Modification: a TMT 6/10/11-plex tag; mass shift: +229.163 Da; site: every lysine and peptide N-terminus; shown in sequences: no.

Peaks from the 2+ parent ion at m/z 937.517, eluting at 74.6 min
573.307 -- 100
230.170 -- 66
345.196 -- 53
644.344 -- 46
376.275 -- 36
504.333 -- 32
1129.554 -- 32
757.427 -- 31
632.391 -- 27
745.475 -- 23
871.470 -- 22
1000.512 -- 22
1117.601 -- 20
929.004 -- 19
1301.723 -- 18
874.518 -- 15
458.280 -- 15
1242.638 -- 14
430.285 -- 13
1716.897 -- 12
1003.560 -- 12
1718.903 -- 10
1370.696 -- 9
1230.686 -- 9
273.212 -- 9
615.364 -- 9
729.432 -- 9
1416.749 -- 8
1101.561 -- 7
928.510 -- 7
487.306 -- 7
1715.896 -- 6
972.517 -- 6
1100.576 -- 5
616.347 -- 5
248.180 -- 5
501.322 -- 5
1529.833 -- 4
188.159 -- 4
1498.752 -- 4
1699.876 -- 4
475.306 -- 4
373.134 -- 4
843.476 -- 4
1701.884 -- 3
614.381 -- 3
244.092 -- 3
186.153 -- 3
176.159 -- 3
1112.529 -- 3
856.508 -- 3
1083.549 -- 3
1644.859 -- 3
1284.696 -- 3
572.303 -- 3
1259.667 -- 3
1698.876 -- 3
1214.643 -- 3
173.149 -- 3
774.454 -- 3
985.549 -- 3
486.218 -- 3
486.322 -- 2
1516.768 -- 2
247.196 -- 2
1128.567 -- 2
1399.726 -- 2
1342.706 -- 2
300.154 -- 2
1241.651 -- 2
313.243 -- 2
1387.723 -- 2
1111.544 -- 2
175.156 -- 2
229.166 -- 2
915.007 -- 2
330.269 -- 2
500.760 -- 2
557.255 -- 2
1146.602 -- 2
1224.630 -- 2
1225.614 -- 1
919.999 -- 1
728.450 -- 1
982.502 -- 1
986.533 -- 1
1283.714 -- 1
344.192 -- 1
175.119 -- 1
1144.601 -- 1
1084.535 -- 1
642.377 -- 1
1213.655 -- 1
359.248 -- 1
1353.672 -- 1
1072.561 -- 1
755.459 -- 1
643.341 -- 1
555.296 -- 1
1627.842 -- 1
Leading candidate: DIDALNEELQQK - 0.99
Calculated mass: 1873.0199 Da; Matched intensity: 86%; Bonds covered: 11 of 11; Observed mass: 1873.019 Da
Peaks accounted for: 230.170 = whole tag, 244.092 = NE internal, 300.154 = IDA internal, 345.196 = b1, 359.248 = y1-NH3, 373.134 = NEE internal, 376.275 = y1, 430.285 = a2, 458.280 = b2, 486.218 = LNEE internal, 486.322 = y2-H2O, 487.306 = y2-NH3, 504.333 = y2, 555.296 = b3-H2O, 573.307 = b3, 614.381 = y3-H2O, 615.364 = y3-NH3, 616.347 = a4, 632.391 = y3, 644.344 = b4, 728.450 = y4-NH3, 729.432 = a5, 745.475 = y4, 757.427 = b5, 843.476 = a6, 856.508 = y5-H2O, 871.470 = b6, 874.518 = y5, 928.510 = parent-H2O^2, 929.004 = parent-NH3^2, 972.517 = a7, 982.502 = b7-H2O, 985.549 = y6-H2O, 986.533 = y6-NH3, 1000.512 = b7, 1003.560 = y6, 1100.576 = y7-NH3, 1101.561 = a8, 1111.544 = b8-H2O, 1112.529 = b8-NH3, 1117.601 = y7, 1129.554 = b8, 1213.655 = y8-NH3, 1214.643 = a9, 1224.630 = b9-H2O, 1225.614 = b9-NH3, 1230.686 = y8, 1242.638 = b9, 1283.714 = y9-H2O, 1284.696 = y9-NH3, 1301.723 = y9, 1342.706 = a10, 1353.672 = b10-NH3, 1370.696 = b10, 1399.726 = y10-NH3, 1416.749 = y10, 1498.752 = b11, 1529.833 = y11

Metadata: Organism: Drosophila melanogaster. Conditions of this sample: run type: fraction series; strain: w1118; material: thorax (skeletal muscle), male; mixed conditions: age 1 week and 8 weeks; fraction: 5. The peptides result from digestion with trypsin. Mass spectrometer Orbitrap Fusion, fragmentation HCD.